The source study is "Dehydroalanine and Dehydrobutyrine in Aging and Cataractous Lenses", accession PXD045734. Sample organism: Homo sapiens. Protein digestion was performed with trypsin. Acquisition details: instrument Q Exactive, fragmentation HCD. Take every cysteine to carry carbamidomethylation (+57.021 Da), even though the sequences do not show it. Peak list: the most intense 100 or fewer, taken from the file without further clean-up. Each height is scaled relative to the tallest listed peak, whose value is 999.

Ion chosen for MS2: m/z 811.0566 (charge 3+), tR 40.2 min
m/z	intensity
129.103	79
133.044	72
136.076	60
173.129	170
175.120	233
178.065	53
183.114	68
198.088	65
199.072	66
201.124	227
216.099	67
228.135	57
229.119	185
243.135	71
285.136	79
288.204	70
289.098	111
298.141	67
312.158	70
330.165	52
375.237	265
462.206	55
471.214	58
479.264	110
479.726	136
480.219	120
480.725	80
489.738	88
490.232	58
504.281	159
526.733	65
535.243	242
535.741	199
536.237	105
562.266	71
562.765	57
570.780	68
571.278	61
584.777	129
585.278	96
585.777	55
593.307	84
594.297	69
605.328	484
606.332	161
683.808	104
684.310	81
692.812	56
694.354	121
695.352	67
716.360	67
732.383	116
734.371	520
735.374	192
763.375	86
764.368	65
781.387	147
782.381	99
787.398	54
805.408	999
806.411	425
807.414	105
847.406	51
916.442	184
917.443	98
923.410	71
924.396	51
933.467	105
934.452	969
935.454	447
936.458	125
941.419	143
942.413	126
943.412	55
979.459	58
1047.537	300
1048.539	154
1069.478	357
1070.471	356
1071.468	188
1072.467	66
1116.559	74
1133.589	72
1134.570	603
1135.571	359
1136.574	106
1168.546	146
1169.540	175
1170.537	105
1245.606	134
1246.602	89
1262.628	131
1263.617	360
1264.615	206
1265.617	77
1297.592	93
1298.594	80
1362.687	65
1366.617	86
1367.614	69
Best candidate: VELHNTSCQVQ[Deamidated]SLQ[Deamidated]AETESLR, probability 98%
Formula: C99H163N29O40S | Precursor mass error: +6.0 ppm | Bond coverage: 18 of 20 | Taxon: Homo sapiens
Labelled peaks: 133.044: Imm-C(cam) | 175.120: y1 | 198.088: int(NT-H2O) | 201.124: a2 | 216.099: int(NT) | 228.135: int(QV) | 229.119: b2 | 243.135: int(EL) | 288.204: y2 | 289.098: int(CQ) | 312.158: int(Q[Deamidated]SL-H2O) | 330.165: int(Q[Deamidated]SL) | 375.237: y3 | 462.206: b8-H2O++ | 471.214: b8++ | 479.264: b4 | 504.281: y4 | 526.733: b9-NH3++ | 535.243: b9++ | 535.741: b9++ isotope | 536.237: b9++ 2nd isotope | 584.777: b10++ | 585.278: b10++ isotope | 585.777: b10++ 2nd isotope | 593.307: b5 | 605.328: y5 | 606.332: y5 isotope | 683.808: b12-H2O++ | 684.310: b12-H2O++ isotope | 692.812: b12++ | 694.354: b6 | 695.352: b6 isotope | 716.360: y6-H2O | 734.371: y6 | 735.374: y6 isotope | 763.375: b7-H2O | 781.387: b7 | 787.398: y7-H2O | 805.408: y7 | 806.411: y7 isotope | 807.414: y7 2nd isotope | 916.442: y8-H2O | 917.443: y8-H2O isotope | 923.410: b8-H2O | 924.396: b8-NH3 | 934.452: y8 | 935.454: y8 isotope | 936.458: y8 2nd isotope | 941.419: b8 | 1047.537: y9 | 1048.539: y9 isotope | 1069.478: b9 | 1116.559: y10-H2O | 1134.570: y10 | 1135.571: y10 isotope | 1136.574: y10 2nd isotope | 1168.546: b10 | 1169.540: b10 isotope | 1170.537: b10 2nd isotope | 1245.606: y11-H2O | 1246.602: y11-H2O isotope | 1263.617: y11 | 1264.615: y11 isotope | 1265.617: y11 2nd isotope | 1297.592: b11 | 1298.594: b11 isotope | 1362.687: y12 | 1366.617: b12-H2O | 1367.614: b12-H2O isotope